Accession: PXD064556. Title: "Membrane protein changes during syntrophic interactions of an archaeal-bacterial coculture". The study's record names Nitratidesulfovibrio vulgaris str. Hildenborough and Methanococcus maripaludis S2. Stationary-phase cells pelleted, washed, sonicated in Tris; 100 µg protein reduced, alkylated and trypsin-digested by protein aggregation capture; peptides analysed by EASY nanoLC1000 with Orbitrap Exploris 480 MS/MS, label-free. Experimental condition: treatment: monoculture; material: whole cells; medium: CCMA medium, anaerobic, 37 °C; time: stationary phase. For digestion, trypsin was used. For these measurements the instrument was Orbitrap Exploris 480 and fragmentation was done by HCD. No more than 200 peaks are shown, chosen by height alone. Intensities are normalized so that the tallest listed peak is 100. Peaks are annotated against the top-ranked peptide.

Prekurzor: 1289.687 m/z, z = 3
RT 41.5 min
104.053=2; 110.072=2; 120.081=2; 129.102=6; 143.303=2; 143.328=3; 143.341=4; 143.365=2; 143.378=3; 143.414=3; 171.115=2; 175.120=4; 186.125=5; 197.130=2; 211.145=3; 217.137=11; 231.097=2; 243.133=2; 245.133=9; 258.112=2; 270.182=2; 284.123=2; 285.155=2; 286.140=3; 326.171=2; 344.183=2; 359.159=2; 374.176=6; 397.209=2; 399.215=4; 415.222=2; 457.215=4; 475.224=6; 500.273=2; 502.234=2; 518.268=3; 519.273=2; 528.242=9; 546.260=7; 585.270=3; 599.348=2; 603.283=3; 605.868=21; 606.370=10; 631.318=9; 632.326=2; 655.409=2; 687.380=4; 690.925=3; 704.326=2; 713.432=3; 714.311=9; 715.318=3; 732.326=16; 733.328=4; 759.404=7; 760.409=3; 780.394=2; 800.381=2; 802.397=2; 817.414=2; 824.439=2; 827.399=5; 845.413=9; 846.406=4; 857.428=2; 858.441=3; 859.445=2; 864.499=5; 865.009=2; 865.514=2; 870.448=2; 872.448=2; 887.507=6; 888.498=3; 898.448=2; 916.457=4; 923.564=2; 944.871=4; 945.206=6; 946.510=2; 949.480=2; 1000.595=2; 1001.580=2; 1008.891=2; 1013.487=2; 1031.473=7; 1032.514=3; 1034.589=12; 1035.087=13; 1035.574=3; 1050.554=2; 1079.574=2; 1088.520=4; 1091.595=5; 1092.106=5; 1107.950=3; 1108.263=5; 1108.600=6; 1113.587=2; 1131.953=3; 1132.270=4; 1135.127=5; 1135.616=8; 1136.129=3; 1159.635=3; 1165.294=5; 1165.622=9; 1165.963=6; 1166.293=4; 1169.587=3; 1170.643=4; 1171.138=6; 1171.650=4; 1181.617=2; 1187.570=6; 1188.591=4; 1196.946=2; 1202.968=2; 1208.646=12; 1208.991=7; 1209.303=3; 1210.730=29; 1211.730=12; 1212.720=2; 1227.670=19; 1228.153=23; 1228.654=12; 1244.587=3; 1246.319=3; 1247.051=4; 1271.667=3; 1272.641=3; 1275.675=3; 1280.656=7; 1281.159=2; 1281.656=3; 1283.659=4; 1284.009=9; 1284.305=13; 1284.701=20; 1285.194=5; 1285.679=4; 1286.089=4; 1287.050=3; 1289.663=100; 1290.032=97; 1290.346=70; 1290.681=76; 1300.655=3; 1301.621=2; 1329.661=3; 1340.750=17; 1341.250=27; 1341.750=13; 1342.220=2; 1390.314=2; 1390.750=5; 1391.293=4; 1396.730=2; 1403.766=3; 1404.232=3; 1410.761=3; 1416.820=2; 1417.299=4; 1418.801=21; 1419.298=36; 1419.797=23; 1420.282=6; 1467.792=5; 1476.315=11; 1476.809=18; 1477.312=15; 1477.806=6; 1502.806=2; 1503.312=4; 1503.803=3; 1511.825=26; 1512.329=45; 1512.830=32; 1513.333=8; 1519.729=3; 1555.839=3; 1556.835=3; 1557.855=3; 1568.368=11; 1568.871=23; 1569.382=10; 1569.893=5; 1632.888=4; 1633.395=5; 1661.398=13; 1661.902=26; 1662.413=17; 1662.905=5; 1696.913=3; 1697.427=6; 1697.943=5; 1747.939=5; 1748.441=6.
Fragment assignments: {"104.05": "imm. M", "120.08": "imm. F", "171.12": "AV internal", "175.12": "y1", "186.13": "KG internal", "197.13": "VP internal", "211.15": "PL internal", "217.14": "a2", "231.10": "ET internal", "243.13": "LE internal", "245.13": "b2", "270.18": "GVL internal", "326.17": "LET-H2O internal", "344.18": "LET internal", "359.16": "ETAG internal", "374.18": "b3", "415.22": "LETA internal", "457.22": "b4-H2O", "475.22": "b4", "518.27": "a5", "519.27": "a5 iso1", "546.26": "b5", "585.27": "b6-H2O", "603.28": "b6", "605.87": "y12++", "606.37": "y12++ iso1", "631.32": "y7", "632.33": "y7 iso1", "655.41": "y13++", "690.93": "y14++", "704.33": "a7", "714.31": "b7-H2O", "715.32": "b7-H2O iso1", "732.33": "b7", "733.33": "b7 iso1", "759.40": "y8", "760.41": "y8 iso1", "817.41": "a8", "827.40": "b8-H2O", "845.41": "b8", "864.50": "y17++", "887.51": "y9", "898.45": "b9-H2O", "916.46": "b9", "1000.60": "y10", "1031.47": "b10", "1034.59": "y20++", "1035.09": "y20++ iso1", "1091.60": "y21++", "1092.11": "y21++ iso1", "1135.13": "y22++", "1165.29": "y35+++", "1165.62": "y35+++ iso1", "1165.96": "y35+++ iso2", "1166.29": "y35+++ iso3", "1170.64": "y23++", "1171.14": "y23++ iso1", "1187.57": "b12", "1210.73": "y12", "1211.73": "y12 iso1", "1227.67": "y24++", "1275.68": "y25-NH3++", "1300.66": "b13", "1340.75": "y26++", "1341.25": "y26++ iso1", "1341.75": "y26++ iso2", "1418.80": "y28++", "1419.30": "y28++ iso1", "1419.80": "y28++ iso2", "1467.79": "y29-NH3++", "1476.32": "y29++", "1476.81": "y29++ iso1", "1477.31": "y29++ iso2", "1477.81": "y29++ iso3", "1502.81": "y30-H2O++", "1503.31": "y30-H2O++ iso1", "1503.80": "y30-H2O++ iso2", "1511.83": "y30++", "1512.33": "y30++ iso1", "1512.83": "y30++ iso2", "1513.33": "y30++ iso3", "1568.37": "y31++", "1568.87": "y31++ iso1", "1569.38": "y31++ iso2", "1569.89": "y31++ iso3", "1632.89": "y32++", "1633.40": "y32++ iso1", "1661.40": "y33++", "1661.90": "y33++ iso1", "1662.41": "y33++ iso2", "1662.91": "y33++ iso3", "1696.91": "y34++", "1697.43": "y34++ iso1", "1697.94": "y34++ iso2"}
Proposed peptides: {"MLETAGEIADGVLINASNPKDFEAAVPLIKKGAEAAGR": "firm"}
Formula: C169H280N46O55S | Calculated monoisotopic mass: 3866.0248 Da | Explained intensity: 52% | Bonds covered: 25 of 37 | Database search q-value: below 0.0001 | Protein: 5,10-methylenetetrahydromethanopterin reductase (mer, Q6M159) | Residues: 155-192 | Taxon: Methanococcus maripaludis | Neutral mass: 3866.039 Da | Order taken from the database: M1-L2, G11-V12, P19-D21, F22-A24, P27-L28, G32-G37